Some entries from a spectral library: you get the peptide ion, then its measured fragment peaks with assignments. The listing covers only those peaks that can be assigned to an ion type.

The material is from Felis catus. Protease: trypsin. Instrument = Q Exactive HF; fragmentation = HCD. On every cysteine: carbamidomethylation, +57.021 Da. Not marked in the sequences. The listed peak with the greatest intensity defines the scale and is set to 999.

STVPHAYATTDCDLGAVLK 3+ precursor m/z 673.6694
110.0718	490	immonium H
129.1026	999	y1-H2O
130.0865	403	y1-NH3
133.0435	253	immonium C(cam)
136.0761	344	immonium Y
147.1128	590	y1
161.0923	254	a2
171.0772	351	b2-H2O
173.1285	206	int TV-CO
183.1125	146	int TV-H2O
189.0872	334	b2
201.1230	219	int TV
207.1240	135	int PH-CO
209.1029	130	int HA
228.1346	239	int GAV
235.1197	662	int PH
260.1974	394	y2
270.1453	241	b3-H2O
276.0672	189	int DC
306.1562	250	int PHA
357.1764	130	int DLGA
359.2672	160	y3
469.2188	130	int PHAY
487.3253	322	y5
540.2579	190	int PHAYA
600.4069	224	y6
715.4412	181	y7
875.4628	159	y8
990.4933	128	y9
Posterior probability: 99%

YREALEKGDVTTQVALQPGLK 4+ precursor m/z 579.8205
183.1133	66	int VT-H2O
185.1286	68	int AL
201.1238	97	int VT
230.1142	63	int TQ
242.1503	72	int LQ
268.1662	133	int PGL
317.2170	78	y3
414.2723	999	y4
520.2519	94	b4
525.3066	159	y5-NH3
531.7654	286	b9^2
542.3340	63	y5
622.8192	103	b11-H2O^2
631.8240	61	b11^2
633.3383	147	b5
655.4161	182	y6
673.3438	79	b12-H2O^2
726.4537	323	y7
746.3796	82	b13^2
762.3792	260	b6
825.5241	121	y8
1062.5266	80	b9
Posterior probability: 99%

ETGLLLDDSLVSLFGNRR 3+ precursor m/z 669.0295
175.1192	251	y1
199.1806	161	int LL-CO
201.1233	91	int SL
203.1026	149	a2
213.0872	207	b2-H2O
227.1754	84	int LL
231.0976	84	b2
270.1091	174	b3-H2O
272.1607	104	int TGL
288.1194	190	b3
318.0938	114	int DDS
383.1924	231	b4-H2O
431.1771	125	int LDDS
485.2590	108	y4-NH3
574.8314	999	y10^2
632.3423	823	y11^2
689.8586	572	y12^2
745.4149	96	y6-NH3
746.4008	938	y13^2
802.9427	712	y14^2
832.4448	339	y7-NH3
849.4685	98	y7
887.9958	249	y16^2
931.5131	166	y8-NH3
Posterior probability: 99%